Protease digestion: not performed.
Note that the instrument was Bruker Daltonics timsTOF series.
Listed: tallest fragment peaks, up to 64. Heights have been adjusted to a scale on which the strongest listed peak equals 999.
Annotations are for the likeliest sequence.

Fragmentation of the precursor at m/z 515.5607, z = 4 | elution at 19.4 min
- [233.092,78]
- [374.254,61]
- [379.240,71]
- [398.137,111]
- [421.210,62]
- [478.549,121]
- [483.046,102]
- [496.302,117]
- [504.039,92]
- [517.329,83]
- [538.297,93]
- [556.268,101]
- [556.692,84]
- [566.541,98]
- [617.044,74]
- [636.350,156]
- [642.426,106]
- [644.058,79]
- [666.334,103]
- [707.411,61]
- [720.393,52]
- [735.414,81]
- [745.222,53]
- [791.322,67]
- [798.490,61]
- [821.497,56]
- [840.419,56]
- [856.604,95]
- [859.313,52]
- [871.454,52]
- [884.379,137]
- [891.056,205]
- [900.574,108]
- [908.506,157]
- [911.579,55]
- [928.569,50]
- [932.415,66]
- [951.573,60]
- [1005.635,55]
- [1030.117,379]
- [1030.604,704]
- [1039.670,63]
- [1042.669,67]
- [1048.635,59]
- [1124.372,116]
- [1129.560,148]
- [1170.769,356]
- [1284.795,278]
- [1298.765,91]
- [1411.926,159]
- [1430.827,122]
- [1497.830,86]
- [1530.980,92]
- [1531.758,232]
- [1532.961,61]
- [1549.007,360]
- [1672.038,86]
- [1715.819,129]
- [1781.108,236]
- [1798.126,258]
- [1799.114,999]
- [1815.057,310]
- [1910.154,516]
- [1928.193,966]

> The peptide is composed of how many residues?
17 residues.

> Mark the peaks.
y7 = 856.604 | y9 = 1042.669 | y10 = 1170.769 | y11(2+) = 642.426 | y12 = 1411.926 | y13 = 1549.007 | y15 = 1799.114 | b3 = 398.137 | b15 = 1815.057 | b16 = 1928.193 | y13-H2O = 1530.980 | y15-H2O = 1781.108 | y15-H2O(2+) = 891.056 | b7-H2O = 871.454 | b16-H2O = 1910.154 | a2 = 233.092 | prec(2+) = 1030.117 | int IHK = 379.240 | prec(2+) M+1 = 1030.604

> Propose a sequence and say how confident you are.
* MEHIHKLKADKARKKLL: 99%

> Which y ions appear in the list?
y7, y9, y10, y11, y12, y13 and y15.

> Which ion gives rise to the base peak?
The peak at m/z 1799.114 belongs to y15, i.e. the last 15 residues (HIHKLKADKARKKLL), charge 1+.

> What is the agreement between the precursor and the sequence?
A theoretical m/z of 515.5635 puts the error at -5.4 ppm.

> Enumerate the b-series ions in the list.
b3, b15 and b16.